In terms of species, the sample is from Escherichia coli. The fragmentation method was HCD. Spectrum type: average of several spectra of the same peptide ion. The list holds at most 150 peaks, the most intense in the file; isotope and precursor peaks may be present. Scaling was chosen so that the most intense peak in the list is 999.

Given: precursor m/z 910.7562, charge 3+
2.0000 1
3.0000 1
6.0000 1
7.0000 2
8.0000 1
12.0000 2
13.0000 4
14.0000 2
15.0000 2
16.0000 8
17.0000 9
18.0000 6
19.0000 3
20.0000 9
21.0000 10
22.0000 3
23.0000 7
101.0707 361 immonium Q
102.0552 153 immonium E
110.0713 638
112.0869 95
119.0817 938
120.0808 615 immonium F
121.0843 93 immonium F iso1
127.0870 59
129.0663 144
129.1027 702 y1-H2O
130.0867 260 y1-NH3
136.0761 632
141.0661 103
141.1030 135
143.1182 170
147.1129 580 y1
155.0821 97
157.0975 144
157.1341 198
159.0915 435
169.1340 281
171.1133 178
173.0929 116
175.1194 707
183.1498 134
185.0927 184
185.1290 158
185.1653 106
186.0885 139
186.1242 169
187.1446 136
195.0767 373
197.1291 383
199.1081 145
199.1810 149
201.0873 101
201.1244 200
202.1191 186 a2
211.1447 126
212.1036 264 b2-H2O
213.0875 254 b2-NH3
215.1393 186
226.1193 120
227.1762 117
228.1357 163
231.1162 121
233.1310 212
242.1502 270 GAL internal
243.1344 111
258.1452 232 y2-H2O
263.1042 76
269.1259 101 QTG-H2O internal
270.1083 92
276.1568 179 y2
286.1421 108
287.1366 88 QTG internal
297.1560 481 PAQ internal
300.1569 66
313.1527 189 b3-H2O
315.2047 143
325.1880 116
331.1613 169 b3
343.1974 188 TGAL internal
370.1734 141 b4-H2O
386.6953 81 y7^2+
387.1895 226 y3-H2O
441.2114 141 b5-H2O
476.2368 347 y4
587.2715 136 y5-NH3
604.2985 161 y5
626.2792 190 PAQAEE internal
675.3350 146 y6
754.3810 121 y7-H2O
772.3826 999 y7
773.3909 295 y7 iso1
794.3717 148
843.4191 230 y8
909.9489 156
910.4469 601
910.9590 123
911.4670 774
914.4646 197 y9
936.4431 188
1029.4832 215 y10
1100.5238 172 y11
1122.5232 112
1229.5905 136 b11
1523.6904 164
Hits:
1. TQTGALIM[+15.9949]IFDSADGAADAAPAQAEEK, carrying a sodium ion in place of a proton (+21.982 Da) at an undetermined site, 90%
Protein match: Dihydrolipoyllysine-residue acetyltransferase component of pyruvate dehydrogenase complex (aceF, P06959); Taxon: Escherichia coli